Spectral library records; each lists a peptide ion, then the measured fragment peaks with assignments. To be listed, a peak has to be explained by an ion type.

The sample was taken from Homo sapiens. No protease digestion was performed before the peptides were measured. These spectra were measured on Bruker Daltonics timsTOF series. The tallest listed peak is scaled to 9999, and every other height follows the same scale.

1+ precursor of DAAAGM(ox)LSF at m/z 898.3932
[276.094, 566] int(AGM(ox))
[318.142, 867] int(GM(ox)L)
[329.142, 984] b4
[347.133, 976] int(AAGM(ox))
[366.195, 608] y3
[386.165, 2546] b5
[389.177, 1620] int(AGM(ox)L)
[405.172, 1553] int(GM(ox)LS)
[469.199, 2363] b6-CH4SO
[505.205, 1528] a6
[515.187, 1328] b6-H2O
[533.195, 9999] b6
[570.251, 2174] y5
[582.281, 1648] b7-CH4SO
[618.287, 2112] a7
[628.265, 1739] b7-H2O
[641.296, 2368] y6
[646.276, 4472] b7
[669.321, 2434] b8-CH4SO
[705.319, 498] a8
[715.303, 1993] b8-H2O
[733.311, 2126] b8
[783.366, 551] y8
[834.398, 3601] p-CH4SO
[880.364, 3618] p-H2O
Certainty: firm

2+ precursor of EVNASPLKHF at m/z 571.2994
[303.145, 1211] y2
[325.145, 1755] b3-H2O
[339.233, 1110] int(PLK)
[343.157, 697] b3
[396.181, 508] b4-H2O
[414.188, 294] b4
[426.266, 697] int(SPLK)
[431.237, 806] y3
[476.293, 442] int(PLKH)
[483.217, 551] b5-H2O
[506.773, 728] y9^2+
[544.310, 357] y4
[641.371, 6474] y5
[710.398, 424] y6-H2O
[728.404, 5561] y6
[799.439, 2473] y7
[895.474, 272] y8-H2O
[896.465, 897] y8-NH3
[913.483, 8910] y8
[958.481, 410] b9-H2O
[976.517, 582] b9
[994.537, 997] y9-H2O
[1012.537, 508] y9
[1141.600, 9999] p
Certainty: firm

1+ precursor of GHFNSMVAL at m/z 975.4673
[342.148, 1988] b3
[343.157, 713] b3 iso1
[349.143, 354] int(FNS)
[399.173, 424] int(HFN)
[432.181, 545] int(NSMV)
[456.201, 2130] b4
[515.227, 401] a5
[525.223, 1373] b5-H2O
[526.201, 714] b5-NH3
[543.225, 4801] b5
[646.269, 1474] a6
[656.255, 4544] b6-H2O
[674.265, 5311] b6
[745.344, 2383] a7
[755.322, 2373] b7-H2O
[773.334, 9999] b7
[827.337, 831] b8-NH3
[844.366, 5642] b8
Certainty: firm